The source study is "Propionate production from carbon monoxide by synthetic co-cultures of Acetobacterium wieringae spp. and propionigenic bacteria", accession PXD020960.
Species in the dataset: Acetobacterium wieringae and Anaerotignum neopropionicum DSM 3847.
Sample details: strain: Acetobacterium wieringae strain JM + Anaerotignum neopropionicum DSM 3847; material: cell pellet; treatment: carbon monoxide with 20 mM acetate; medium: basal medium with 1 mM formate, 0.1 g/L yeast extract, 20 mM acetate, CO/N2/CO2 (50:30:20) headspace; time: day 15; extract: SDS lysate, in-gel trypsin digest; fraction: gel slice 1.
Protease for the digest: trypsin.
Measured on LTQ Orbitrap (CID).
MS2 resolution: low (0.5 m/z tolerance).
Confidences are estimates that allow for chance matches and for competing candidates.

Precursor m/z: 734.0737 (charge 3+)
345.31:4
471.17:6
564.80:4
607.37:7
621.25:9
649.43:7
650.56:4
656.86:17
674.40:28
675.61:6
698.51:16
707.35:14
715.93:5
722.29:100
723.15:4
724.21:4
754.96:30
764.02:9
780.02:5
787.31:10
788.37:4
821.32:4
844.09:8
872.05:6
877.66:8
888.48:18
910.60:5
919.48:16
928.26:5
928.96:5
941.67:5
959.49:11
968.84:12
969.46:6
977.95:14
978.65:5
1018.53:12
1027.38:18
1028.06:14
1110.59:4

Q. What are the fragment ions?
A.
m/z 345.31: y3
m/z 564.80: b10²⁺
m/z 621.25: b11²⁺
m/z 674.40: y6
m/z 698.51: b13-H2O²⁺
m/z 707.35: b13²⁺
m/z 754.96: b14-H2O²⁺
m/z 764.02: b14²⁺
m/z 787.31: y7
m/z 788.37: y7 iso1
m/z 821.32: b15²⁺
m/z 872.05: b16²⁺
m/z 877.66: y16-H2O²⁺
m/z 888.48: y8
m/z 919.48: b17-H2O²⁺
m/z 959.49: y9
m/z 977.95: b18²⁺
m/z 1018.53: b19-H2O²⁺

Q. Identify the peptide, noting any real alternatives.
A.
* EADIAELEKELATLDTIVVK (99%)

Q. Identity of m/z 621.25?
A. At m/z 621.25: b11²⁺, corresponding to the first 11 residues (EADIAELEKEL), charge 2+.

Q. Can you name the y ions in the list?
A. y3, y6, y7, y8 and y9.

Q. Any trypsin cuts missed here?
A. Missed sites: 1, after K9.